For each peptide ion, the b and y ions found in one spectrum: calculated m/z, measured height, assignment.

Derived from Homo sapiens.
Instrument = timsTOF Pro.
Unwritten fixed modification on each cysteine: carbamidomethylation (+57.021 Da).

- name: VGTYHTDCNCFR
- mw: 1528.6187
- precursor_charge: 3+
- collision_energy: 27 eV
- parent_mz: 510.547
peak_mz	rel. int. (%)	Ion
482.218	70	y3
555.216	97	y8^2+
596.261	64	y4
636.748	75	y9^2+
678.261	89	b11^2+
715.782	63	y11^2+
756.292	77	y5
774.342	100	b7
871.319	56	y6
972.366	98	y7
1109.425	53	y8
$$$$

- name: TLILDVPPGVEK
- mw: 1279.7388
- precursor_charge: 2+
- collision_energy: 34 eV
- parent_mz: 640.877
peak_mz	rel. int. (%)	Ion
529.298	100	y5
626.351	53	y6
725.419	37	y7
840.446	29	y8
906.529	16	b9
953.530	45	y9
1066.614	34	y10
$$$$

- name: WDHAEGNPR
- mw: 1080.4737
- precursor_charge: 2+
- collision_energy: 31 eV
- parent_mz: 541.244
peak_mz	rel. int. (%)	Ion
386.215	66	y3
439.172	60	b3
443.236	77	y4
572.279	44	y5
643.316	100	y6
780.375	85	y7
810.317	55	b7
895.402	43	y8
$$$$